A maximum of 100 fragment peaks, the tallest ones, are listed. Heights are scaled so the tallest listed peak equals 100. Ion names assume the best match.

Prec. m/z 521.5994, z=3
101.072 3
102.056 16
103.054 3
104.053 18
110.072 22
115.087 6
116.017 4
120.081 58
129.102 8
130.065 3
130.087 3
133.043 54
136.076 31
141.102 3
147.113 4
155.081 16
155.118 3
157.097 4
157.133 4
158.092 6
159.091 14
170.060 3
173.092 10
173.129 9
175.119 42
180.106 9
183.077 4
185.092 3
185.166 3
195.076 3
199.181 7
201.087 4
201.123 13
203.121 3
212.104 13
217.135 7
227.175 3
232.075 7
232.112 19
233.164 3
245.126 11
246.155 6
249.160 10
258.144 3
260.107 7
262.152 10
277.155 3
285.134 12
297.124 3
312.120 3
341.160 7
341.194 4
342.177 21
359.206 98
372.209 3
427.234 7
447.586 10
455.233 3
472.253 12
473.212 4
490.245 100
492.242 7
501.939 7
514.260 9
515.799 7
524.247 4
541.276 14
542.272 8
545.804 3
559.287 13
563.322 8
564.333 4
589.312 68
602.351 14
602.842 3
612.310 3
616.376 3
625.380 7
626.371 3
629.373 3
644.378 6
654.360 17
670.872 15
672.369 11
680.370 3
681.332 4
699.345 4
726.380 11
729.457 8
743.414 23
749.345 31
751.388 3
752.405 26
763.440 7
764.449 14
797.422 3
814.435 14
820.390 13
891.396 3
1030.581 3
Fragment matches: 175.119 y1 +R, 262.152 y2 +S, 359.206 y3 +P, 180.106 y3++, 490.245 y4 +M, 589.312 y5 +V, 749.345 y6 +C(+57.02), 820.390 y7 +A, 212.104 b2 +NP, 472.253 b4 +FL, 559.287 b5 +S, 672.369 b6 +L, 743.414 b7 +A, 814.435 b8 +A, 158.092 y1-NH3, 245.126 y2-NH3, 341.194 y3-H2O, 342.177 y3-NH3, 473.212 y4-NH3, 195.076 b2-NH3, 341.160 b3-H2O, 455.233 b4-NH3, 541.276 b5-H2O, 654.360 b6-H2O, 726.380 b7-NH3, 797.422 b8-NH3, 644.378 a6, 157.097 int PS-CO, 173.129 int LS-CO, 185.092 int PS, 201.123 int LS, 232.075 int AC(+57.02), 232.112 int C(+57.02)V-CO, 260.107 int C(+57.02)V, 104.053 imm(M), 120.081 imm(F), 133.043 imm(C(cam))
Proposed peptide: NPFLSLAAC(+57.02)VMPSR (confident, 99%)
Elemental formula: C68H111N19O19S2 | Calculated monoisotopic mass: 1561.7745 Da | Error: +1.2 ppm | Explained intensity: 64% | From protein: Stalled ribosome sensor GCN1 (GCN1, Q92616) | Observed mass: 1561.776 Da | Order not fixed by the main ion series: N1-P2, F3-L4

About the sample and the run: Source species: Homo sapiens. Sample details: material: cells; extract: HLA class I bound peptides (immunoprecipitation); fraction: SCX fraction 3. Fragmentation: HCD.